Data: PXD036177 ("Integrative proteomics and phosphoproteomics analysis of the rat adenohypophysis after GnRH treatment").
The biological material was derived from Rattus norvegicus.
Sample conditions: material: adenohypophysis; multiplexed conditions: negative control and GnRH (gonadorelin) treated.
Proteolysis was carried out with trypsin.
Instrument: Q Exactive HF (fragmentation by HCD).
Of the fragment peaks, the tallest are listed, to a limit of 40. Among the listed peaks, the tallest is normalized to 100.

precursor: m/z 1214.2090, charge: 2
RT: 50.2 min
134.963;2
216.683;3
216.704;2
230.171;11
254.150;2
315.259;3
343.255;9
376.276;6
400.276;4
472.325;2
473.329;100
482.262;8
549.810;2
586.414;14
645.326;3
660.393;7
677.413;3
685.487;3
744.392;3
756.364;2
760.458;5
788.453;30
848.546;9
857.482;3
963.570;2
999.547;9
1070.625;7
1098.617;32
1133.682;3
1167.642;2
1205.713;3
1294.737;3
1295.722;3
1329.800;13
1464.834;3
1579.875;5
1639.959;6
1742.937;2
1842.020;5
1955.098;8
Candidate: [+229.1629]-IGPYQPNVPVGIDYVIPK[+229.1629] - 0.99
Modified residues: a TMT 6/10/11-plex tag on the N-terminus and a TMT 6/10/11-plex tag on K18; Error: +2.3 ppm; Precursor neutral mass: 2426.403 Da; Stretches of unproven order: P3-Y4, P6-N7, P9-V10, G11-I12
Marked peaks: {"376.276": "y1 +K[+229.1629]", "473.329": "y2 +P", "586.414": "y3 +I", "685.487": "y4 +V", "848.546": "y5 +Y", "963.570": "y6 +D", "1133.682": "y8 +GI", "1329.800": "y10 +PV", "1639.959": "y13 +PNV", "343.255": "b1 +[+229.1629]-I", "400.276": "b2 +G", "660.393": "b4 +PY", "788.453": "b5 +Q", "999.547": "b7 +PN", "1098.617": "b8 +V", "1294.737": "b10 +PV", "1464.834": "b12 +GI", "1579.875": "b13 +D", "1742.937": "b14 +Y", "1955.098": "b16 +VI", "315.259": "a1", "760.458": "a5", "1070.625": "a8", "254.150": "int PVG", "482.262": "int PVGID", "645.326": "int PVGIDY", "230.171": "tag ion"}